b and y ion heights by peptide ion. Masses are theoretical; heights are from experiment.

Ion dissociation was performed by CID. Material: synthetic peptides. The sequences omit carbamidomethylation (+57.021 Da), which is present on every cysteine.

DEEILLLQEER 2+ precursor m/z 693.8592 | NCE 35
245.0768 9 b2
304.1616 15 y2
374.1194 31 b3
394.2191 1 y6++
433.2041 43 y3
450.7611 1 y7++
487.2035 39 b4
507.3031 1 y8++
561.2627 100 y4
571.8244 9 y9++
600.2875 58 b5
636.3457 2 y10++
674.3468 98 y5
713.3716 71 b6
787.4308 75 y6
826.4557 99 b7
900.5149 76 y7
954.5142 27 b8
1013.5990 17 y8
1083.5569 22 b9
1142.6416 6 y9
1212.5994 20 b10

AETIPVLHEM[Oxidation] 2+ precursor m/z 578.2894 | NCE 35
166.0532 1 y1
201.0870 4 b2
295.0958 1 y2
302.1347 12 b3
322.6573 1 y5++
371.1836 7 y6++
415.2187 16 b4
427.7257 1 y7++
431.2451 1 b8++
432.1548 7 y3
478.2495 5 y8++
512.2715 1 b5
542.7708 1 y9++
545.2388 7 y4
611.3399 2 b6
644.3073 1 y5
724.4240 2 b7
741.3600 100 y6
854.4440 5 y7
861.4828 2 b8
955.4918 9 y8
990.5255 2 b9
1084.5343 1 y9

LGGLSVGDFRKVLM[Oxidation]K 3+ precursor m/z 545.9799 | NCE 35
171.1128 3 b2
204.1198 1 y3++
228.1343 6 b3
294.1482 1 y2
341.2183 3 b4
395.7520 1 y6++
407.2323 1 y3
428.2504 2 b5
469.2862 25 y7++
501.7720 1 b10++
506.3007 1 y4
527.3188 2 b6
555.3104 10 y9++
584.3402 1 b7
604.8446 16 y10++
615.3537 1 b12++
634.3956 1 y5
648.3607 47 y11++
671.8957 1 b13++
699.3672 4 b8
704.9027 5 y12++
733.4134 68 y13++
745.4134 1 b14++
761.9241 100 y14++
790.4968 1 y6
846.4356 1 b9
937.5652 1 y7
1002.5367 1 b10
1052.5922 1 y8
1109.6135 1 y9
1229.7001 1 b12
1342.7842 1 b13

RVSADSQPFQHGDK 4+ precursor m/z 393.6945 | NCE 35
131.5735 1 y2++
147.1128 1 y1
172.1080 1 b3++
195.4311 1 y5+++
207.6266 1 b4++
228.6137 1 y4++
244.4539 1 y6+++
256.1768 2 b2
262.1397 1 y2
265.1401 2 b5++
276.8048 13 y7+++
292.6430 1 y5++
308.6561 14 b6++
319.1612 1 y3
319.4910 1 y8+++
343.2088 3 b3
348.5017 6 y9+++
366.1772 2 y6++
372.6854 10 b7++
386.8440 1 y10+++
410.5230 1 y11+++
414.7036 100 y7++
421.2118 1 b8++
439.5337 1 y12+++
456.2201 1 y4
478.7329 3 y8++
522.2489 5 y9++
529.2729 6 b5
579.7623 3 y10++
584.2787 1 y5
615.2809 2 y11++
616.3049 2 b6
627.3047 1 b11++
708.3311 1 y13++
713.3289 1 b13++
731.3471 1 y6
744.3635 1 b7
828.3999 1 y7

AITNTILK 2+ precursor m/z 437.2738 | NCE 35
147.1128 2 y1
185.1284 22 b2
260.1969 3 y2
286.1761 3 b3
294.6894 1 y5++
345.2133 2 y6++
373.2809 1 y3
400.2191 1 b4
401.7553 2 y7++
474.3286 2 y4
501.2667 1 b5
588.3715 4 y5
614.3508 2 b6
689.4192 100 y6
727.4349 5 b7
802.5033 1 y7

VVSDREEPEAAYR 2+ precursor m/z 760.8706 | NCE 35
286.1761 1 b3
338.1823 3 y2
353.6796 1 y6++
401.2031 1 b4
408.1983 1 b7++
409.2194 4 y3
418.2009 1 y7++
480.2565 33 y4
521.2460 1 b9++
556.7646 2 b10++
557.3042 8 b5
560.7727 100 y9++
592.2831 3 b11++
609.2991 3 y5
618.2862 4 y10++
661.8022 5 y11++
673.8148 1 b12++
686.3468 10 b6
706.3519 68 y6
711.3364 2 y12++
815.3893 45 b7
835.3945 14 y7
912.4421 1 b8
964.4371 14 y8
1041.4847 31 b9
1112.5219 7 b10
1120.5382 1 y9
1183.5590 14 b11
1235.5651 1 y10
1322.5972 1 y11
1346.6223 14 b12

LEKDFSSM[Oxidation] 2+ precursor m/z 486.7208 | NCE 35
166.0532 13 y1
243.1339 34 b2
253.0853 14 y2
317.1658 1 b5++
340.1173 15 y3
365.6574 1 y6++
371.2289 3 b3
404.1978 1 b7++
430.1787 1 y7++
486.2558 1 b4
487.1857 1 y4
602.2126 9 y5
633.3243 23 b5
720.3563 15 b6
730.3076 100 y6
807.3883 21 b7
859.3502 15 y7

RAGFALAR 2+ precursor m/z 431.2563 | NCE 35
175.1190 53 y1
228.1455 3 b2
246.1561 5 y2
252.1399 1 b5++
285.1670 3 b3
289.1765 1 y5++
308.6819 1 b6++
317.6872 13 y6++
344.2005 3 b7++
353.2057 1 y7++
359.2401 7 y3
432.2354 1 b4
503.2725 25 b5
577.3456 4 y5
616.3566 55 b6
634.3671 100 y6
687.3937 78 b7
705.4042 55 y7

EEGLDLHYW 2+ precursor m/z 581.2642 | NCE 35
205.0972 7 y1
259.0925 3 b2
316.1139 1 b3
367.1689 1 y5++
368.1605 8 y2
423.7109 1 y6++
429.1980 1 b4
452.2216 11 y7++
479.2193 3 b8++
505.2194 21 y3
516.7429 1 y8++
544.2249 3 b5
618.3035 29 y4
657.3090 1 b6
733.3304 100 y5
794.3679 2 b7
846.4145 2 y6
903.4359 12 y7
957.4312 7 b8
1032.4785 1 y8

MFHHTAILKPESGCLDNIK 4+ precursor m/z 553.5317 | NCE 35
185.0829 4 b4+++
242.4444 2 b6+++
245.1370 2 y4++
260.1969 2 y2
277.1206 2 b4++
279.1162 10 b2
280.1391 5 b7+++
301.6790 3 y5++
327.6445 4 b5++
360.5321 2 b9+++
363.1630 16 b6++
374.2398 12 y3
381.6944 9 y6++
392.8831 2 b10+++
410.2051 11 y7++
416.1751 5 b3
419.7051 8 b7++
435.8973 3 b11+++
453.7211 4 y8++
458.5746 5 y12+++
464.9079 3 b12+++
476.2471 11 b8++
483.9151 23 b13+++
489.2667 32 y4
496.2693 8 y13+++
518.2424 8 y9++
519.9484 2 y14+++
537.2587 48 b14+++
540.2946 21 b9++
566.7688 11 y10++
574.9533 2 b15+++
599.3172 9 y16+++
602.3508 38 y5
613.2957 8 b16+++
630.8163 17 y11++
645.0035 100 y17+++
651.3099 19 b17+++
653.3423 4 b11++
654.2817 3 b5
689.0046 47 b18+++
696.8583 5 b12++
725.3188 18 b6
725.3690 18 b13++
743.9003 57 y13++
762.3815 8 y6
779.4189 18 y14++
805.3843 17 b14++
819.4029 3 y7
829.9427 10 y15++
838.4028 4 b7
861.9263 3 b15++
898.4722 13 y16++
906.4349 6 y8
951.4869 5 b8
976.4613 6 b17++
1035.4775 1 y9
1132.5303 8 y10
1260.6252 1 y11
1305.6772 1 b11

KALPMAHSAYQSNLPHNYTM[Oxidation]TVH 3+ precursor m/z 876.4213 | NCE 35
252.1178 1 y4++
255.1452 1 y2
271.1620 1 b5++
313.2234 5 b3
356.1928 3 y3
410.2762 1 b4
441.1947 1 y7++
454.2446 1 b9++
503.2282 4 y4
509.7242 5 y8++
535.7762 2 b10++
541.3167 4 b5
558.2505 14 y9++
599.8055 6 b11++
604.2759 4 y5
612.3538 6 b6
643.3215 4 b12++
671.8141 5 y11++
700.3430 9 b13++
715.3301 6 y12++
749.4127 12 b7
756.8850 47 b14++
767.3392 7 y6
779.3594 4 y13++
805.4114 4 b15++
836.4447 10 b8
860.8911 4 y14++
881.3822 5 y7
896.4096 3 y15++
907.4818 5 b9
930.9623 6 b17++
939.9256 10 y16++
1008.4551 14 y17++
1012.4940 5 b18++
1018.4411 5 y8
1043.9736 4 y18++
1070.5452 4 b10
1109.4939 5 y19++
1115.4939 39 y9
1136.5355 6 b20++
1158.0203 71 y20++
1187.0593 5 b21++
1198.6038 5 b11
1214.5623 9 y21++
1228.5779 13 y10
1236.5936 100 b22++
1285.6357 2 b12
1342.6208 1 y11
1399.6787 3 b13
1429.6528 4 y12
1512.7628 13 b14
1557.7114 1 y13
1720.7748 1 y14
1746.8744 1 b16
1791.8119 1 y15
1878.8439 1 y16